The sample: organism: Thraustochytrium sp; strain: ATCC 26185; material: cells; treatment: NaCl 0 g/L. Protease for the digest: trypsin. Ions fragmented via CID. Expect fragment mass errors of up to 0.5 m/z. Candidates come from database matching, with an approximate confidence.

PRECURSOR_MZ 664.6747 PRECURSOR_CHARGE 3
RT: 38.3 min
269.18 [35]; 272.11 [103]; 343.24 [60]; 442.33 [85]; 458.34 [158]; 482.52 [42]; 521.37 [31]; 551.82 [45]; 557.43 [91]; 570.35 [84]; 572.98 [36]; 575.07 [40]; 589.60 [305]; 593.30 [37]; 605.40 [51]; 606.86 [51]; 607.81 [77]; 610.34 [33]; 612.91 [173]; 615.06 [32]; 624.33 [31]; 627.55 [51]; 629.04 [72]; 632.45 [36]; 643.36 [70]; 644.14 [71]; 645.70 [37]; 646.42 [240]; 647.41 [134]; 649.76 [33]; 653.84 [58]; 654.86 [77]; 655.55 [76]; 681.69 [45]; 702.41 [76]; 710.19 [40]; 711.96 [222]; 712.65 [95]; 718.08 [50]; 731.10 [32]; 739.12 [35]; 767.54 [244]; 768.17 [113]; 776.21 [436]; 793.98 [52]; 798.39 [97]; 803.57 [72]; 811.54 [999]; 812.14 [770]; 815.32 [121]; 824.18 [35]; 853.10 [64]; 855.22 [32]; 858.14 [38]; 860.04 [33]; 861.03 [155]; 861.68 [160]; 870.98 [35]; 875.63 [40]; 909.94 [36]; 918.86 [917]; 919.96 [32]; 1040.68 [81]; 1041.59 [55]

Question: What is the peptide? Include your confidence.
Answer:
1) GVDVAQNMHPEDAAVAIVR: 99%

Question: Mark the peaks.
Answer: b3 272.11, b5 442.33, y4 458.34, y5 557.43, b6 570.35, y11^2 589.60, y17^3 612.91, y12^2 654.86, y13^2 711.96, b15^2 768.17, y14^2 776.21, b8-NH3 798.39, y15^2 811.54, b8 815.32, b17^2 860.04, y16^2 861.03, y17^2 918.86, y10 1040.68, y10+i 1041.59